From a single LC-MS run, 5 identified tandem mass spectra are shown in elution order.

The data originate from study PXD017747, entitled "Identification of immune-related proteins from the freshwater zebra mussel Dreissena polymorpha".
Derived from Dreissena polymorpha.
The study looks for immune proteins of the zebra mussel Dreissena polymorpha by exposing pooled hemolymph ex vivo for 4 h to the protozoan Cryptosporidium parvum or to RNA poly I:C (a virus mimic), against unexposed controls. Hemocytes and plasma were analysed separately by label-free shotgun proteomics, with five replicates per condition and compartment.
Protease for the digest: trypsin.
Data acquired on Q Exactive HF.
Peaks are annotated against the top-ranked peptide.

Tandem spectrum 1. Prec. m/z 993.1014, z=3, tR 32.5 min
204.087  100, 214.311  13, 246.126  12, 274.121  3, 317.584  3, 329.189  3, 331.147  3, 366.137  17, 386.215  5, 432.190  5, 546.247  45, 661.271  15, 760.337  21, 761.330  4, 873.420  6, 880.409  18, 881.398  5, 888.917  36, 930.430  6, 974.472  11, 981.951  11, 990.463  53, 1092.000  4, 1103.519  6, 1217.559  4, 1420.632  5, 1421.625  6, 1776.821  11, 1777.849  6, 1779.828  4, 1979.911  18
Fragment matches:
204.087 HexNAc
990.463 Y1++
546.247 y5
888.917 Y0++
760.337 y7
1979.911 Y1
366.137 HexHexNAc
661.271 y6
246.126 a2
1776.821 Y0
974.472 y9
873.420 y8
1103.519 y10
432.190 b4
386.215 y4
1092.000 Y2++
1217.559 y11
329.189 y3
331.147 b3
274.121 b2
Peptide: C[Carbamidomethyl]LGTKNETIVDC[Carbamidomethyl]GPGR with an N-glycan of about 1200 Da, composition not settled (probable, 90%)

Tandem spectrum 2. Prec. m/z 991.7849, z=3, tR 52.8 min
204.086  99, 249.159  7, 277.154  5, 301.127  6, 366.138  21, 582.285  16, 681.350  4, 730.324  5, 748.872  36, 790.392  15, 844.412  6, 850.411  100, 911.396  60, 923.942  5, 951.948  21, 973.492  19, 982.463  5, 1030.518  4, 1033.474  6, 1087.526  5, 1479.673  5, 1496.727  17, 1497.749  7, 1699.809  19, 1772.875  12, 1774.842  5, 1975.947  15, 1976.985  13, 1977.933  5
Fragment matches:
204.086 HexNAc
748.872 y14++
366.138 HexHexNAc
1496.727 y14
582.285 y5
1975.947 Y1
1772.875 Y0
249.159 a2
844.412 y7
277.154 b2
1087.526 y10
1030.518 y9
681.350 y6
Peptide: LYPPTNGSVYVSGYQK, glycosylated (about 1200 Da of glycan, composition uncertain) (probable, 90%)

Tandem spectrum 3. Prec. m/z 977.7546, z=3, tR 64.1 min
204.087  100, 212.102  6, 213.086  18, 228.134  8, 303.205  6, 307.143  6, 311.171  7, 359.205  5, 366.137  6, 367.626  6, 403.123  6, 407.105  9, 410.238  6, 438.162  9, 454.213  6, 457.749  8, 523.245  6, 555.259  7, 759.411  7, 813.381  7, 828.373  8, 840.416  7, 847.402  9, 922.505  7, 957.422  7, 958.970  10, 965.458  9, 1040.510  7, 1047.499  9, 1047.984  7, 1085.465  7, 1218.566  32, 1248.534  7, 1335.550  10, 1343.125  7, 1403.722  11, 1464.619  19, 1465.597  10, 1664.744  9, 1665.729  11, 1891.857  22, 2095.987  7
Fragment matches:
204.087 HexNAc
1891.857 Y0
1464.619 y11
1335.550 y10
1664.744 y13
828.373 y6
228.134 b2
957.422 y7
1047.984 Y1++
1085.465 y8
555.259 y4
311.171 b3-H2O
1248.534 y9
307.143 y2
410.238 b4-H2O
454.213 y3
366.137 HexHexNAc
Peptide: NITVESYQEC[Carbamidomethyl]LTFC[Carbamidomethyl]K, glycosylated (about 1038 Da of glycan, composition uncertain), taking the precursor as the M+1 isotope peak (probable, 90%)

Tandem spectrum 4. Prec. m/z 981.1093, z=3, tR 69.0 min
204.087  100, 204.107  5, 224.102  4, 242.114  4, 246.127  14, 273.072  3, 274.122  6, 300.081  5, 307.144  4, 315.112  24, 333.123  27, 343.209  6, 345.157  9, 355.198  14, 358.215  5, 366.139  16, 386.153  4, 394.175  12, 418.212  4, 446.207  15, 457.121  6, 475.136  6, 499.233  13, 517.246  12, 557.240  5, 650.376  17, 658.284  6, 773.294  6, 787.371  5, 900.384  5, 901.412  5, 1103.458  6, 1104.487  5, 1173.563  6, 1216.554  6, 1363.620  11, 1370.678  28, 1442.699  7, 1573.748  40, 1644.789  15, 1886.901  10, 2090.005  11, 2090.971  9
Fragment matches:
204.087 HexNAc
1370.678 y11
333.123 b3
315.112 b3-H2O
366.139 HexHexNAc
446.207 b4
246.127 C[Carbamidomethyl]I-CO internal
499.233 b5-H2O
517.246 b5
394.175 y3
2090.005 Y1
1886.901 Y0
345.157 C[Carbamidomethyl]IA internal
274.122 C[Carbamidomethyl]I internal
658.284 y5
358.215 PLF internal
900.384 y7
557.240 y4
418.212 a4
307.144 y2
Peptide: ATC[Carbamidomethyl]IAPLFINQTYSC[Carbamidomethyl]K with an N-glycan of about 1054 Da, composition not settled (probable, 90%)

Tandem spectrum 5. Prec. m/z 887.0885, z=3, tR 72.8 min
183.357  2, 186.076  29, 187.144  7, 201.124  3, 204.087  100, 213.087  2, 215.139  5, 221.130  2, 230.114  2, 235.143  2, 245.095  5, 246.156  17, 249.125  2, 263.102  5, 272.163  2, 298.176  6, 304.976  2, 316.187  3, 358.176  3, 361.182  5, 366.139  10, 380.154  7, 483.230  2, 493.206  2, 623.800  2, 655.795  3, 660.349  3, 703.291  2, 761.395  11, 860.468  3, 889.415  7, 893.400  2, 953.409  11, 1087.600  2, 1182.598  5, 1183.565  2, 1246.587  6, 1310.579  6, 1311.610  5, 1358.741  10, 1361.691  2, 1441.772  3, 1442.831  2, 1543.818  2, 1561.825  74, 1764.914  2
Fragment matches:
204.087 HexNAc
1561.825 Y1
186.076 HexNAc-H2O
246.156 y2
761.395 y6
1358.741 Y0
366.139 HexHexNAc
361.182 y3
201.124 b2
660.349 y5
860.468 y7
272.163 b3
1764.914 Y2
1087.600 y9
Peptide: TVALNVTWIDAR, glycosylated (about 1299 Da of glycan, composition uncertain), taking the precursor as the M+2 isotope peak (probable, 90%)